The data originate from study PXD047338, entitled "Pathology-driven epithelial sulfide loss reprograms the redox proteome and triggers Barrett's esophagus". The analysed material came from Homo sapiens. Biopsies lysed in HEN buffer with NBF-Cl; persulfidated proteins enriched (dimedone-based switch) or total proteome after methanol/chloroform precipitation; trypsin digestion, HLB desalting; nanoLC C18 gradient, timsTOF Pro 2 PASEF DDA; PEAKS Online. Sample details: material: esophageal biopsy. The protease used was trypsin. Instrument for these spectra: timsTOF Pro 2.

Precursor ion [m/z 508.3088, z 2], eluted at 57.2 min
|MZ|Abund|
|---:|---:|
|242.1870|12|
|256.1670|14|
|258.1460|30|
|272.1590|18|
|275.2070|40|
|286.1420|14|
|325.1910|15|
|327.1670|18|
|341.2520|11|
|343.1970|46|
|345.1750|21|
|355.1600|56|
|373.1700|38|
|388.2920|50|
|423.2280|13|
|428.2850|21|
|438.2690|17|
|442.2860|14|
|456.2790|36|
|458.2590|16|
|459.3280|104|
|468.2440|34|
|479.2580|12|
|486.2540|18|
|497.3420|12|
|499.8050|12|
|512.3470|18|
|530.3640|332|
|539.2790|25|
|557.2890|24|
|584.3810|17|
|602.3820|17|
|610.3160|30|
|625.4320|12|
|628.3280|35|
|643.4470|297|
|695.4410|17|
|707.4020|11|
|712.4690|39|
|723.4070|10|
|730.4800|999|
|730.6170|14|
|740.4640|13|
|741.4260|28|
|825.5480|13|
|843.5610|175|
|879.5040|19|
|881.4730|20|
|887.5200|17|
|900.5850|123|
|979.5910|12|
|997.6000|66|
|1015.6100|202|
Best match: N[+0.9840]GLSLAALKK
Probability: 99%
Modified residues: deamidation on N1
Formula: C45H82N12O14
Calculated mass: 1014.6073 Da
Bond coverage: 8 of 9
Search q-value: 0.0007
Protein: Histone H1.5 (H1-5, P16401)
Residues: 58-67
Neutral mass: 1014.603 Da
Order not shown by the fragments: none
Assigned peaks: 730.4800 (y7) | 530.3640 (y5) | 643.4470 (y6) | 1015.6100 (precursor) | 843.5610 (y8) | 900.5850 (y9) | 459.3280 (y4) | 355.1600 (b4-H2O) | 388.2920 (y3) | 343.1970 (SLAA internal) | 275.2070 (y2) | 712.4690 (y7-H2O) | 373.1700 (b4) | 628.3280 (b7) | 468.2440 (b5-H2O) | 258.1460 (a3) | 610.3160 (b7-H2O) | 539.2790 (b6-H2O) | 557.2890 (b6) | 345.1750 (a4) | 272.1590 (SLA internal) | 486.2540 (b5) | 458.2590 (a5) | 286.1420 (b3) | 442.2860 (y9-NH3++) | 256.1670 (LAA internal) | 825.5480 (y8-H2O) | 242.1870 (LK internal) | 723.4070 (b8-H2O)